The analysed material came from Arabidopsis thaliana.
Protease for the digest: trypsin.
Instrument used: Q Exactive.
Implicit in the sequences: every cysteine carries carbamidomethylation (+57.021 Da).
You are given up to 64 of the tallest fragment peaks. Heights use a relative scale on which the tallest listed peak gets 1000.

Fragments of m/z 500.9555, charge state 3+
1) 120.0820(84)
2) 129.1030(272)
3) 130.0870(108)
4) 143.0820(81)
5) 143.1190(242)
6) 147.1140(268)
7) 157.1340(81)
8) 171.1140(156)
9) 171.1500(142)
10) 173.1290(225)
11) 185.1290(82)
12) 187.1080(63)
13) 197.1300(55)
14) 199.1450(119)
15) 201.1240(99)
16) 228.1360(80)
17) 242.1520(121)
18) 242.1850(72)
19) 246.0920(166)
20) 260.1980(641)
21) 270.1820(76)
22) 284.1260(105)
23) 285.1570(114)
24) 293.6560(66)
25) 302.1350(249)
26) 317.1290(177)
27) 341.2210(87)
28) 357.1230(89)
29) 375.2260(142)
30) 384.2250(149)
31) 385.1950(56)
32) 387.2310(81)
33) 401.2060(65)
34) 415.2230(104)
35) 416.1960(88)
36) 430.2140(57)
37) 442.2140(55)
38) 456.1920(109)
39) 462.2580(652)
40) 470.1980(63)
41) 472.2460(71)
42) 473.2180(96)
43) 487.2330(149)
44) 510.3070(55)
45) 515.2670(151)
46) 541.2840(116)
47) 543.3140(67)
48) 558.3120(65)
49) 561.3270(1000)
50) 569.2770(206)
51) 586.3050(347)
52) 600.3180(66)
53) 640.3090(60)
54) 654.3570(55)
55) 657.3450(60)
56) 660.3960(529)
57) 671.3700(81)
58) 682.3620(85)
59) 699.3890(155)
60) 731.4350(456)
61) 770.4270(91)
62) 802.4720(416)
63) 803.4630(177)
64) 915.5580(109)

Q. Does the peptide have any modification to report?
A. No, none to report.

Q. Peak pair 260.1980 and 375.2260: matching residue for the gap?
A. Here the gap is 115.0280, a match for aspartate (D) with its residue mass of 115.0269.

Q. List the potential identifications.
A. VGINMAIAAVVSDLK - 0.99

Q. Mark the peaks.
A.
y(5)	561.3270
y(4)	462.2580
y(2)	260.1980
y(6)	660.3960
y(7)	731.4350
y(8)	802.4720
b(6)	586.3050
a(2)	129.1030
y(1)	147.1140
internal VSD	302.1350
internal GI-CO	143.1190
b(6)-NH3	569.2770
internal NMA	317.1290
internal NM	246.0920
internal GI	171.1140
b(7)	699.3890
b(5)	515.2670
b(4)	384.2250
y(3)	375.2260
internal VV-CO	171.1500
internal AAV	242.1520
internal VV	199.1450
internal GIN	285.1570
y(9)	915.5580
y(1)-NH3	130.0870
internal VSD-H2O	284.1260
internal VSDL	415.2230
b(8)	770.4270
internal GINM	416.1960
internal AAVV	341.2210
b(7)-NH3	682.3620
internal AI	185.1290
internal AI-CO	157.1340
internal AA	143.0820
internal IN	228.1360
b(3)	270.1820
a(3)	242.1850
y(5)-H2O	543.3140
internal VVSD	401.2060
a(6)	558.3120
internal VS	187.1080
internal INMA	430.2140